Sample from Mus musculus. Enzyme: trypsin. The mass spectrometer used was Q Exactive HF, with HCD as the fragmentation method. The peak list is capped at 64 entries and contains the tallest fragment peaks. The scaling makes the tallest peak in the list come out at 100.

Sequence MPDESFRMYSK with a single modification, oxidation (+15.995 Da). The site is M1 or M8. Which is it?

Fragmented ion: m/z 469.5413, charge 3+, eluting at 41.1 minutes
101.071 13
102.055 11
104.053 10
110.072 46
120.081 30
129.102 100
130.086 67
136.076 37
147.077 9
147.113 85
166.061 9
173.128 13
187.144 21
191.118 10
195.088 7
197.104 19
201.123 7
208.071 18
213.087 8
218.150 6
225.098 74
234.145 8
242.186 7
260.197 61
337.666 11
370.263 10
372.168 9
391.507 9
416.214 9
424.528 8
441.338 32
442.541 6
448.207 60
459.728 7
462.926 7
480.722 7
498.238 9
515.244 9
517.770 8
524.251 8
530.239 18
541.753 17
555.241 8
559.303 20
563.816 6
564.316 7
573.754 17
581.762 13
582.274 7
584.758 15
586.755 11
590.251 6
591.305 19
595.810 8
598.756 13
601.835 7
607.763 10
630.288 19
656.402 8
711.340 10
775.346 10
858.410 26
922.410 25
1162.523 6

The answer is M1, corresponding to M(ox)PDESFRMYSK. y6^2 at 416.214, y9^2 at 581.762 and y10^2 at 630.288 can be matched with the modification on M1, but not with it on M8.

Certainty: 99%
Fragment assignments: 129.102 y1-H2O; 147.113 y1; 130.086 y1-NH3; 448.207 precursor-CH4SO^3; 136.076 imm Y; 120.081 imm F; 630.288 y10^2; 581.762 y9^2; 102.055 imm E; 104.053 imm M; 416.214 y6^2; 515.244 y8-H2O^2; 234.145 y2; 524.251 y8^2; 459.728 y7^2; 1162.523 y9